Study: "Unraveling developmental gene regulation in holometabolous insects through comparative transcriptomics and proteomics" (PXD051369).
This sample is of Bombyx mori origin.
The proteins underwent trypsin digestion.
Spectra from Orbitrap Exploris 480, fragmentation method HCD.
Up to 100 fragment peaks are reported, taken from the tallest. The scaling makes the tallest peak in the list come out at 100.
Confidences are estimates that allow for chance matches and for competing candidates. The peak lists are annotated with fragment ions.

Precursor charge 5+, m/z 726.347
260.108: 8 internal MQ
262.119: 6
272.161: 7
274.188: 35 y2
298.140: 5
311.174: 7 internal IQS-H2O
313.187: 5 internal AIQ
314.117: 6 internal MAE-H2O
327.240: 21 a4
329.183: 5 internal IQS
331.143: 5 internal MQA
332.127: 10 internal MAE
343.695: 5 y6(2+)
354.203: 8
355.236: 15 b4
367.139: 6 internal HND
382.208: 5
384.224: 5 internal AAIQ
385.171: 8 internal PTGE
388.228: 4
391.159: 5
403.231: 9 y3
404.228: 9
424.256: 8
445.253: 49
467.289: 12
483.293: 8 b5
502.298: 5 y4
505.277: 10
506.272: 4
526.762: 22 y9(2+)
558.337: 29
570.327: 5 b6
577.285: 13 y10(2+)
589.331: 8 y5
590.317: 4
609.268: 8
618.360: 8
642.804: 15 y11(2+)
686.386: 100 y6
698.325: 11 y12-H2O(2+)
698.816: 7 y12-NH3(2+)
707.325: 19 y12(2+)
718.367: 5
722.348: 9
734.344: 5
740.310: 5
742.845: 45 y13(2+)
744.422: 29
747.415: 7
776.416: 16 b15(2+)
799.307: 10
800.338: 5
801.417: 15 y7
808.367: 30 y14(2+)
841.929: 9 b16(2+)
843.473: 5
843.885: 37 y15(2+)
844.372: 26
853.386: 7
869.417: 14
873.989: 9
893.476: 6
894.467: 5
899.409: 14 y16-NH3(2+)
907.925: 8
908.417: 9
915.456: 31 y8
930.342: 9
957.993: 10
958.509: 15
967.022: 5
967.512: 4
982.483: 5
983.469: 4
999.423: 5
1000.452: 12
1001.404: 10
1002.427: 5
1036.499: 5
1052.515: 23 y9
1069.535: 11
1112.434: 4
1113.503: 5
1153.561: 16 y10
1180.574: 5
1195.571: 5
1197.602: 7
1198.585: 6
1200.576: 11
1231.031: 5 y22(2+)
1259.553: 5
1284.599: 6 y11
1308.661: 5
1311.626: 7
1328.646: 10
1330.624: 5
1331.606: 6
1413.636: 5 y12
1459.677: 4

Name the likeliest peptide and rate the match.
1. VAAIQSIFISHPTGEMMQAMAEMTHNDPSVEVR (99%)
Probable second peptide in the scan: NFELNIHLEGNFELTGATR/3 at m/z 725.70, with b2 262.12; b3 391.16; y4 404.23; y5 505.28; y6 618.36; y8 894.47